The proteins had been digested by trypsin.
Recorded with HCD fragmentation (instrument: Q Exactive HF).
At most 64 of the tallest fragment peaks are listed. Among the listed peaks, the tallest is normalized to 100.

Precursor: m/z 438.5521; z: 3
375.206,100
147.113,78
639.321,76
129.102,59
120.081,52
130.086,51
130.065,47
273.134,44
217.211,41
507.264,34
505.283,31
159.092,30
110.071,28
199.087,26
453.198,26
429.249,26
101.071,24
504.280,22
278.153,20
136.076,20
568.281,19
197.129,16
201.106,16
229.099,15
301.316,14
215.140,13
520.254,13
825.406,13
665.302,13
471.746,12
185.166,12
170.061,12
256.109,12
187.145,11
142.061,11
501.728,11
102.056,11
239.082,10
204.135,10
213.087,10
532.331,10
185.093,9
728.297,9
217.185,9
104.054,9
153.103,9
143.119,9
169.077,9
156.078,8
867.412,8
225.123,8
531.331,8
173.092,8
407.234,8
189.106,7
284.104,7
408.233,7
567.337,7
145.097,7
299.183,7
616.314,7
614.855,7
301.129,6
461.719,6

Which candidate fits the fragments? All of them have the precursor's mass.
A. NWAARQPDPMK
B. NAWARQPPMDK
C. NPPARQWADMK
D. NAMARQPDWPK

Candidate A: NWAARQPDPMK. A count of matched b and y ions gives 6 for A, 2 for B, 2 for C and 2 for D.

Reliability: 99%
Peak annotations: 101.071 [immonium Q], 104.054 [immonium M], 129.102 [y1-H2O], 130.086 [y1-NH3], 147.113 [y1], 159.092 [immonium W], 273.134 [a2], 278.153 [y2], 284.104 [b2-NH3], 299.183 [AAR internal], 301.129 [b2], 375.206 [y3], 471.746 [y8²⁺], 507.264 [y9²⁺]